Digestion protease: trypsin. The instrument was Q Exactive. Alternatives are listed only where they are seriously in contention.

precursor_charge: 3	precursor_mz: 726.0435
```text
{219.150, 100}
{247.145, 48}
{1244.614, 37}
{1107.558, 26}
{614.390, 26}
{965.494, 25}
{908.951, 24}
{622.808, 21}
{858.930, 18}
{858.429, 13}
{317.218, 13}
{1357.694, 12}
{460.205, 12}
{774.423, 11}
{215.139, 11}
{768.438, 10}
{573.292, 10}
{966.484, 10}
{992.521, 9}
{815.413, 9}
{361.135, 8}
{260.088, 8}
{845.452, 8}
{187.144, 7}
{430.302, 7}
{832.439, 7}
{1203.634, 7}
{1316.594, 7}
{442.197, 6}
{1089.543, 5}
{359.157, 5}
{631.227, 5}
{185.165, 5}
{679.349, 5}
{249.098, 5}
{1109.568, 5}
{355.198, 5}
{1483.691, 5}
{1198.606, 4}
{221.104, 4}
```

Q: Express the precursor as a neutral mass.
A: The expression (m/z − 1.00728) × 3 evaluates to 2175.109 Da.

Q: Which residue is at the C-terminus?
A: Lysine, K.

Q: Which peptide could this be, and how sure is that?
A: FVITSGDVIHS(+27.99)FAC(+57.02)PSLGIK
Posterior probability: 90%

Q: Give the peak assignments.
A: 187.144: int IT-CO | 215.139: int IT | 219.150: a_2 | 247.145: b_2 | 260.088: int SGD | 317.218: y_3 | 355.198: int PSLG | 359.157: int SGDV | 361.135: int TSGD | 430.302: y_4 | 614.390: y_6 | 622.808: y_11(2+) | 679.349: y_12(2+) | 774.423: y_7 | 845.452: y_8 | 858.429: y_16(2+) | 858.930: y_16(2+)+i | 908.951: y_17(2+) | 965.494: y_18(2+) | 992.521: y_9 | 1089.543: y_10-H2O | 1107.558: y_10 | 1244.614: y_11 | 1357.694: y_12

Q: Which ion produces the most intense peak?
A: You are looking at a_2 at m/z 219.150, which corresponds to the first 2 residues (FV), charge 1+, minus CO.

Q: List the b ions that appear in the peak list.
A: b2.

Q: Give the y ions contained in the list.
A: y3, y4, y6, y7, y8, y9, y10, y11, y12, y16, y17 and y18.